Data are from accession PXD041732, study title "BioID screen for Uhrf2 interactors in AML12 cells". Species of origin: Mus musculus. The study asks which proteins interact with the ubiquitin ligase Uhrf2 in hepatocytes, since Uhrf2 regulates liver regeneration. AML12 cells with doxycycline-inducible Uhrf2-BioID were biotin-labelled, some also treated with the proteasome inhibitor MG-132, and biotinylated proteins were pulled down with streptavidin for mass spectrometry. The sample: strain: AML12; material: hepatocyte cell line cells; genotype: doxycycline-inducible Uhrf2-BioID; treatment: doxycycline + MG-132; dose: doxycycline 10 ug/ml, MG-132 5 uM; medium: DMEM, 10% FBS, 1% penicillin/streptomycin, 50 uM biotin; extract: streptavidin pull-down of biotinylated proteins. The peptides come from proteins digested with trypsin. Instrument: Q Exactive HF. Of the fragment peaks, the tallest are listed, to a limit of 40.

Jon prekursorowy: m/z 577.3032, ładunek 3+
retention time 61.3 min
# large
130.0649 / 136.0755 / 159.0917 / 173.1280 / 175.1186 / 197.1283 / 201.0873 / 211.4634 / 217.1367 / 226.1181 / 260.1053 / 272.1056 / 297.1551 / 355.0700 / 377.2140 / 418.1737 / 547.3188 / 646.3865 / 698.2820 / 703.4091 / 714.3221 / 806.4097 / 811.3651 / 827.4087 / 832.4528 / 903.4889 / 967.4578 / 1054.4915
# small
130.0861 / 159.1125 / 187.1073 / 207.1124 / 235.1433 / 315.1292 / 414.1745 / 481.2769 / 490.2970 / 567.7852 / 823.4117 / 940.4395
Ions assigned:
175.1186  y1
201.0873  int AE
226.1181  int QP
260.1053  int MQ
272.1056  b3-18
297.1551  int QPA
377.2140  y3
418.1737  b4
481.2769  int PAQIA
490.2970  y4
547.3188  y5
646.3865  y6
703.4091  y7
714.3221  b7
827.4087  b8
832.4528  y8
903.4889  y9
Interpretation: ASMQPAQIAEGVGITTR
Match confidence: 0.99
Not ruled out: -
Modifications: none; Share of listed intensity explained: 57%; Backbone bonds with an ion: 10 of 16; Protein: Nuclear mitotic apparatus protein 1 (Numa1, E9Q7G0); Location: 1950-1966; Taxon: Mus musculus; Neutral mass: 1728.888 Da; Order not shown by the fragments: A1-Q4, P5-Q7